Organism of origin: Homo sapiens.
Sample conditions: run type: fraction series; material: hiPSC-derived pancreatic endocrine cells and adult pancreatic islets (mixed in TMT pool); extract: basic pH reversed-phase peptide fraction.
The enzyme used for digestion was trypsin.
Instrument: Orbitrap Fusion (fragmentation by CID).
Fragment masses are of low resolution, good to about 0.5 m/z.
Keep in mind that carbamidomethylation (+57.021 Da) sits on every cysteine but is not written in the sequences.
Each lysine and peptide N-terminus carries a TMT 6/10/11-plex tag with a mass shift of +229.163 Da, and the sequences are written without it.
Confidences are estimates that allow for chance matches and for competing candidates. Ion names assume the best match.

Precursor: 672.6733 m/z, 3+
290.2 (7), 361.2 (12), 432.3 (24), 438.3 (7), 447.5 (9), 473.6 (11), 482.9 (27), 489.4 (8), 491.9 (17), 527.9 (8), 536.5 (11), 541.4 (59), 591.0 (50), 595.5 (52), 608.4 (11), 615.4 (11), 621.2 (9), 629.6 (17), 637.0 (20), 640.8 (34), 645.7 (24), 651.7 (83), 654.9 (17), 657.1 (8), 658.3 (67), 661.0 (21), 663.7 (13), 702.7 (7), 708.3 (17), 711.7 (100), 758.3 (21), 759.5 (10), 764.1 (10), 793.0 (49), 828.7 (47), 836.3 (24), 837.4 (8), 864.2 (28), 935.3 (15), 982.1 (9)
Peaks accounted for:
| m/z | ion |
|---|---|
| 290.2 | y2 |
| 361.2 | y3 |
| 432.3 | y4 |
| 595.5 | y5 |
| 708.3 | y6 |
| 836.3 | y7 |
| 640.8 | y12++ |
| 489.4 | b2 |
| 541.4 | b8++ |
| 591.0 | b9++ |
| 654.9 | b10++ |
| 711.7 | b11++ |
| 793.0 | b12++ |
| 828.7 | b13++ |
| 864.2 | b14++ |
| 837.4 | y7 M+1 |
Proposed sequence: CVTM(+15.99)SSAVVQLYAADR
Probability: 99%
Elemental formula: C82[13C]4H143N22[15N]O28S2
Calculated mass: 2015.0019 Da
Error: -1.9 ppm
Intensity explained: 55%
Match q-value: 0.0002
Species: Homo sapiens
Order not fixed by the main ion series: C1-V2, T3-M4, S5-V8, D15-R16